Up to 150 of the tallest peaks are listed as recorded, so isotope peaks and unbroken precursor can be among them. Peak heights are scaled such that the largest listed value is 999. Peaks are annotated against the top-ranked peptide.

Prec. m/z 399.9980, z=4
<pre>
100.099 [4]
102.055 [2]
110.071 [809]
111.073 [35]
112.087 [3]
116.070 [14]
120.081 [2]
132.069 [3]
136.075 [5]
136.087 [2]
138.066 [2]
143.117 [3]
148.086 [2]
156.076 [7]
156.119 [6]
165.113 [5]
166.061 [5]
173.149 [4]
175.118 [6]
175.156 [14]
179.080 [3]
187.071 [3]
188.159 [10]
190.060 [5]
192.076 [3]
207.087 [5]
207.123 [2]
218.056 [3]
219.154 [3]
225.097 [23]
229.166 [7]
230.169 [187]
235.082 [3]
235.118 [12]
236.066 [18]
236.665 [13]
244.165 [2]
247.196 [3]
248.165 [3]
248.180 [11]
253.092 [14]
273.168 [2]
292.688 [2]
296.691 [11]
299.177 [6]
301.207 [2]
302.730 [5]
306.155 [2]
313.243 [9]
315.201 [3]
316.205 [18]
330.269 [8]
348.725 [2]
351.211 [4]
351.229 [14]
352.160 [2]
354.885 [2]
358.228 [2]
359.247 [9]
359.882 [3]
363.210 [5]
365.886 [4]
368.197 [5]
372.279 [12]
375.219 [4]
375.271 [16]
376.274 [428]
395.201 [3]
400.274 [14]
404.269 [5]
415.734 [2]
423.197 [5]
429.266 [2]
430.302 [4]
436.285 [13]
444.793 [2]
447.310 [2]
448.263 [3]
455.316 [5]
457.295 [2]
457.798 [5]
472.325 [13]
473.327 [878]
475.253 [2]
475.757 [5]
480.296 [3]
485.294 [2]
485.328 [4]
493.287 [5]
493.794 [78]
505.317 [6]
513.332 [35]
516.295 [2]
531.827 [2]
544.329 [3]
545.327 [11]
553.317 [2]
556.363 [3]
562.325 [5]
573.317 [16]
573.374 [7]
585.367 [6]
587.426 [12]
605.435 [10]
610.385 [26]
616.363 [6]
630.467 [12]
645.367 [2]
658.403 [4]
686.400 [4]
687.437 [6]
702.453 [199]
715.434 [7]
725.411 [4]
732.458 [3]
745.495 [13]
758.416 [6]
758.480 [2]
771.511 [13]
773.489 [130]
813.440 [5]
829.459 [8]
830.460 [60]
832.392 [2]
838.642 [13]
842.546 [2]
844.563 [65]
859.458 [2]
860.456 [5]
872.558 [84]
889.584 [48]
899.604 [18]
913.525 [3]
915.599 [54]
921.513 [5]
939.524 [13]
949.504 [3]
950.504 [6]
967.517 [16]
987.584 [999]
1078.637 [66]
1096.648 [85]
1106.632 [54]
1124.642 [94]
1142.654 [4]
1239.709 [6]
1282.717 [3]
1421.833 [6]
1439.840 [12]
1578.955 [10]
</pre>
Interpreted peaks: y1 +K(tmt) at 376.274 | y2 +P at 473.327 | y3 +H at 610.385 | y4 +D at 725.411 | y4(2+) at 363.210 | y6(2+) +AV at 448.263 | y6(3+) at 299.177 | b1 +(tmt)-K(tmt) at 587.426 | b2 +D at 702.453 | b3 +A at 773.489 | b4 +V at 872.558 | b5 +D at 987.584 | b6 +H at 1124.642 | y1-NH3 at 359.247 | y2-H2O at 455.316 | b5-H2O(2+) at 485.294 | b6-H2O at 1106.632 | a3 at 745.495 | a4 at 844.563 | a6 at 1096.648 | DA internal at 187.071 | HP-CO internal at 207.123 | DH-CO internal at 225.097 | HP internal at 235.118 | DH internal at 253.092 | VDH internal at 352.160 | AVDH internal at 423.197 | imm(H) at 110.071 | whole tag at 230.169 | imm(H) iso1 at 111.073
ID: (tmt)-K(tmt)DAVDHPK(tmt)
Estimated probability: 0.99
Mods: a TMT 6/10/11-plex tag on the N-terminus, a TMT 6/10/11-plex tag on K1 and a TMT 6/10/11-plex tag on K8 | Bonds covered: 7 of 7 | Observed mass: 1595.963 Da

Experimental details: Biological source: Nematostella vectensis. Sample details: material: decellularized mesoglea (extracellular matrix). Digestion: trypsin. Run on Q Exactive.